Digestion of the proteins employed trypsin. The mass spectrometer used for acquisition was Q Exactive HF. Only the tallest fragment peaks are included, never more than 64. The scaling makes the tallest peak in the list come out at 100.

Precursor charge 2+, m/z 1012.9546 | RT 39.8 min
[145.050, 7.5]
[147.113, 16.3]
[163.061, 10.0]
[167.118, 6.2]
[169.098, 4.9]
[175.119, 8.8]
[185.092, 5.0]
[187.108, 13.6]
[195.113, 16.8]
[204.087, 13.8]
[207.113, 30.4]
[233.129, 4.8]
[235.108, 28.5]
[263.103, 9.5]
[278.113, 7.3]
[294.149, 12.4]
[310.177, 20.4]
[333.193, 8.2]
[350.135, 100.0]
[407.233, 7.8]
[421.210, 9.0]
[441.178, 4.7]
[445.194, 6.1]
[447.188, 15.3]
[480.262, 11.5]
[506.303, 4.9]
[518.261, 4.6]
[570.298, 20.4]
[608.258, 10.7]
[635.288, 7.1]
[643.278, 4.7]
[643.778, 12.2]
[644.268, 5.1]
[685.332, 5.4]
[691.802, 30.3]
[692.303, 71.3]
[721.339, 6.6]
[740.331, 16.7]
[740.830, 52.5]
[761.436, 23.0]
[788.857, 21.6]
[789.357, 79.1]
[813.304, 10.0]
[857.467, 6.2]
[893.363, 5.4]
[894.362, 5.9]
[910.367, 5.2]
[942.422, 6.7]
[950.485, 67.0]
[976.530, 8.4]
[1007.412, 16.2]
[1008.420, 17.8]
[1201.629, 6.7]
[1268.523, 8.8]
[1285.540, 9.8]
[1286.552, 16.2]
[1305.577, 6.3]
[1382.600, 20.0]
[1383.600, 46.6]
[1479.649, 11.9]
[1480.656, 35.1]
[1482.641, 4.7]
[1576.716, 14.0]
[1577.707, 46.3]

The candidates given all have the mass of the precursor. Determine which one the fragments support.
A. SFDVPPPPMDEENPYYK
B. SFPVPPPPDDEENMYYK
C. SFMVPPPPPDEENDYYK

SFDVPPPPMDEENPYYK, candidate A. b and y ions that find a matching peak: 14 for A, 3 for B and 4 for C.

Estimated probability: 0.99
Annotation:
ion	m/z
y1	147.11
a2	207.11
b2	235.11
y2	310.18
b3	350.14
PPMD internal	441.18
y4	570.30
PPPPMD internal	635.29
y10(2+)	643.28
y11(2+)	691.80
y12(2+)	740.33
y13(2+)	788.86
y7	942.42
y10-17	1268.52
y10	1285.54
y11	1382.60
y12	1479.65
y13	1576.72